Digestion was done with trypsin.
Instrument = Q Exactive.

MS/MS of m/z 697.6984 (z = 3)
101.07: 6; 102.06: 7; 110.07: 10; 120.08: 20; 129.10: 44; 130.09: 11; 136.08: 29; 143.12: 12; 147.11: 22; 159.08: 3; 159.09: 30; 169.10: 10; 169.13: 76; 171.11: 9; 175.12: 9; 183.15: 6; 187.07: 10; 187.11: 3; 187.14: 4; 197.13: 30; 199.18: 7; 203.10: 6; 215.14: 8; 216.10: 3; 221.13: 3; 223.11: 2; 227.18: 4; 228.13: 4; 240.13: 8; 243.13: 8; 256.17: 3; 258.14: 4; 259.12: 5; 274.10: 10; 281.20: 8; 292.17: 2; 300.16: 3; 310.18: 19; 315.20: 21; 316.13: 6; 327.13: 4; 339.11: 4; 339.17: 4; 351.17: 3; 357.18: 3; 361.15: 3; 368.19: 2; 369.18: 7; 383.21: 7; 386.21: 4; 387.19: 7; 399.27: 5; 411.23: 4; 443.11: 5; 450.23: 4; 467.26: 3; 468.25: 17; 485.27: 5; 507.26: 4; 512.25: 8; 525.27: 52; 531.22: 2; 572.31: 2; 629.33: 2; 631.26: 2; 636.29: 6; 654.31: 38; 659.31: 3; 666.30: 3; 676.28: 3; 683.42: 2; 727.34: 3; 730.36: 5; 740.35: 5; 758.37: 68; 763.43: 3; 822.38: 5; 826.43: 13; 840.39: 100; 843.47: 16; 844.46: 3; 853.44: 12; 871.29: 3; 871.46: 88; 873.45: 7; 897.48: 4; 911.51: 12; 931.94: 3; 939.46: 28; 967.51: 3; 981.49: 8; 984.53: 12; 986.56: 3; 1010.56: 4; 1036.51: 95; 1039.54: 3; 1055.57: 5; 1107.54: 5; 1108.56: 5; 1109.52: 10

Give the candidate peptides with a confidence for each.
KEQVSGELLAPVWEGGTYK
Conf.: firm
Also possible: none

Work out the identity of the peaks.
immonium Q	101.07
immonium E	102.06
y1-H2O	129.10
y1-NH3	130.09
immonium Y	136.08
y1	147.11
internal GT	159.08
immonium W	159.09
internal AP	169.10
internal PV-CO	169.13
internal GE	187.07
internal VS	187.11
internal PV	197.13
internal LL-CO	199.18
internal EL-CO	215.14
internal LL	227.18
internal QV	228.13
b2-H2O	240.13
internal EL	243.13
b2	258.14
internal SGE	274.10
y2-H2O	292.17
internal GEL	300.16
y2	310.18
internal WE	316.13
internal EQV-H2O	339.17
internal EQV	357.18
b3-H2O	368.19
b3-NH3	369.18
internal PVW	383.21
b3	386.21
internal SGEL	387.19
y3	411.23
y4-H2O	450.23
b4-H2O	467.26
y4	468.25
b4	485.27
y5-H2O	507.26
internal PVWE	512.25
y5	525.27
b5	572.31
b6	629.33
y6-H2O	636.29
y6	654.31
b7-H2O	740.35
b7	758.37
y7-H2O	822.38
y7	840.39
y16++	853.44
b8	871.46
y8	939.46
b9-NH3	967.51
b9	984.53
y9	1036.51
b10	1055.57
y10	1107.54

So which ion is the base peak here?
m/z 840.39 corresponds to y7, i.e. the last 7 residues (WEGGTYK), charge 1+.

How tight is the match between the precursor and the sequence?
That is an error of +2.4 ppm, since the calculated m/z is 697.6967.

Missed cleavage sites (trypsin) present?
1 in total, after K1.

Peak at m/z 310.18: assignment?
m/z 310.18 is assigned as y2, that is, the last 2 residues (YK), charge 1+.